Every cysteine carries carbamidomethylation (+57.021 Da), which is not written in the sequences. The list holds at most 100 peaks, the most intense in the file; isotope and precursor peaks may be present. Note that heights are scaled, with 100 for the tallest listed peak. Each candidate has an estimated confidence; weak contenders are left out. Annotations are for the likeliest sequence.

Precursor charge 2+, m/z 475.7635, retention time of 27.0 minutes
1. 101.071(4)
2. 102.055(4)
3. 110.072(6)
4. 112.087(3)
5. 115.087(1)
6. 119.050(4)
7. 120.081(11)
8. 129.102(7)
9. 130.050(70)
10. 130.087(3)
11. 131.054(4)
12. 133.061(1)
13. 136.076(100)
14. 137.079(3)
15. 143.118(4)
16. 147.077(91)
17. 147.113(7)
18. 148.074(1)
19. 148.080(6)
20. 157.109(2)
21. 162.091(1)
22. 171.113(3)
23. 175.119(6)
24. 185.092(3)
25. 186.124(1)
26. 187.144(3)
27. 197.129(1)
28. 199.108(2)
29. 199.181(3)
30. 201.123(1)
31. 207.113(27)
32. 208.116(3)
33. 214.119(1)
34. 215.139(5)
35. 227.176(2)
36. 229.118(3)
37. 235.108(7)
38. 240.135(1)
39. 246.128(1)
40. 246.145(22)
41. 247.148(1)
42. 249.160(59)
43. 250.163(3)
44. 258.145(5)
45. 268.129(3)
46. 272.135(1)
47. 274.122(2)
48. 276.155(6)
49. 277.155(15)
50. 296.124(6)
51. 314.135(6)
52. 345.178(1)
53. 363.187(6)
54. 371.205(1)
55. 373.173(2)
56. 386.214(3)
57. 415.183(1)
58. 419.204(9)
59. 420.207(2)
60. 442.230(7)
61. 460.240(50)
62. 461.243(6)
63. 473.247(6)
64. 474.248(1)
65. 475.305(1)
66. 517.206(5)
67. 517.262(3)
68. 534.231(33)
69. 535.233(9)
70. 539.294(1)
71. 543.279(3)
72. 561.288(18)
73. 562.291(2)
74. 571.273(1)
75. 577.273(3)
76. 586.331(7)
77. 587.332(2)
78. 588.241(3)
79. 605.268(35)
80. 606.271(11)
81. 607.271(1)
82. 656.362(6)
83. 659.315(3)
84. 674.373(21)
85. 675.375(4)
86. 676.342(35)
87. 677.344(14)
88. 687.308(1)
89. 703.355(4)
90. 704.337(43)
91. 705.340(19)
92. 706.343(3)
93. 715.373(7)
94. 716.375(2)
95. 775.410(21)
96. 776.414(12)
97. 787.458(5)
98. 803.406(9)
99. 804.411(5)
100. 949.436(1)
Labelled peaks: [(102.055, "imm E"), (129.102, "y1-H2O"), (130.087, "y1-NH3"), (136.076, "imm Y"), (137.079, "imm Y 13C"), (147.113, "y1"), (249.160, "a2"), (250.163, "a2 13C"), (258.145, "y2-H2O"), (276.155, "y2"), (277.155, "b2"), (296.124, "int PSE-H2O"), (314.135, "int PSE"), (345.178, "y3-H2O"), (363.187, "y3"), (415.183, "int TPSE"), (442.230, "y4-H2O"), (460.240, "y4"), (461.243, "y4 13C"), (543.279, "y5-H2O"), (561.288, "y5"), (562.291, "y5 13C"), (656.362, "y6-H2O"), (674.373, "y6"), (675.375, "y6 13C"), (787.458, "y7")]
Ranked matches: {"YLITPSEK": "firm, 99%"}
Mods: none | Elemental formula: C44H71N9O14 | Theoretical neutral mass: 949.5120 Da | Precursor neutral mass: 949.512 Da | Specificity: one end was not made by the enzyme | Residues whose order the peaks leave open: none

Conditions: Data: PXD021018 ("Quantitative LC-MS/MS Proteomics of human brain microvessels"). The origin of the sample is Homo sapiens. Conditions of this sample: material: brain microvessels; extract: tryptic peptides (FASP). Protein digestion was performed with trypsin. Tandem mass spectra were obtained on Q Exactive HF by means of HCD fragmentation.